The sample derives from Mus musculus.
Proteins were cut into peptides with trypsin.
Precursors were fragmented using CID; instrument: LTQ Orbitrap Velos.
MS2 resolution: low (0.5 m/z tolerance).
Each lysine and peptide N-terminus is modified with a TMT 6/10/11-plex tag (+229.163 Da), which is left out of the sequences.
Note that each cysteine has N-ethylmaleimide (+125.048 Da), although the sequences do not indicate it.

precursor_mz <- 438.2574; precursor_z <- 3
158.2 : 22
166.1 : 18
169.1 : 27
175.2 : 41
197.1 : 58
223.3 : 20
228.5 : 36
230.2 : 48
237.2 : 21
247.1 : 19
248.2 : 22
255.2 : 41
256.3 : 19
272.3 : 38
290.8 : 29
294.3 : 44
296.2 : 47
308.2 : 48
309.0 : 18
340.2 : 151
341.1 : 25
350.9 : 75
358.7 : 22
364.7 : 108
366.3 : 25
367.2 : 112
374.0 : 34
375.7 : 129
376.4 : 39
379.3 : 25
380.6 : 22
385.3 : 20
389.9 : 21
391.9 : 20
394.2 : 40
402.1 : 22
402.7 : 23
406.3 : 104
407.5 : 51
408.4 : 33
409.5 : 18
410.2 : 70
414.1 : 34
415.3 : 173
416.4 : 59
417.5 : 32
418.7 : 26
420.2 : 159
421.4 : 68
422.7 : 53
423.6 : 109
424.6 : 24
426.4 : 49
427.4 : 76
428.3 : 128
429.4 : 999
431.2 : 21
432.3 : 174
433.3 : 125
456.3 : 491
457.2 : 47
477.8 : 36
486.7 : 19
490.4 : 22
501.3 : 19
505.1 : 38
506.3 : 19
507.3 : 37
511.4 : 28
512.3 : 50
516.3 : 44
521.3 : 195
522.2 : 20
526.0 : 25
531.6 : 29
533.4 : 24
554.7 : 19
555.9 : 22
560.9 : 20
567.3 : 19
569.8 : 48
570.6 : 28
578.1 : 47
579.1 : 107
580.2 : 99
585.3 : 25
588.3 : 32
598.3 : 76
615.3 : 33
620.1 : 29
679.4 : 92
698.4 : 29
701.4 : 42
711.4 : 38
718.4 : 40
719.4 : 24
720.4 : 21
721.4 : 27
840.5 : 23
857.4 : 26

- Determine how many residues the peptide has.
  10 residues.

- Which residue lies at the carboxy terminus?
  R, arginine.

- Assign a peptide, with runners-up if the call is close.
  {"RSAALEPSPR": "99%"}

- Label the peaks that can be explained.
  175.2 = y1 | 364.7 = b5++ | 420.2 = b6-H2O++ | 429.4 = b6++ | 432.3 = precursor-H2O+++ | 456.3 = y4 | 457.2 = y4 iso1 | 521.3 = b8++ | 585.3 = y5 | 615.3 = b4 | 698.4 = y6 | 857.4 = b6

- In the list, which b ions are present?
  b4, b5, b6 and b8.

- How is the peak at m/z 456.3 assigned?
  m/z 456.3 is labelled y4, which refers to the last 4 residues (PSPR), charge 1+.

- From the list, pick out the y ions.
  y1, y4, y5 and y6.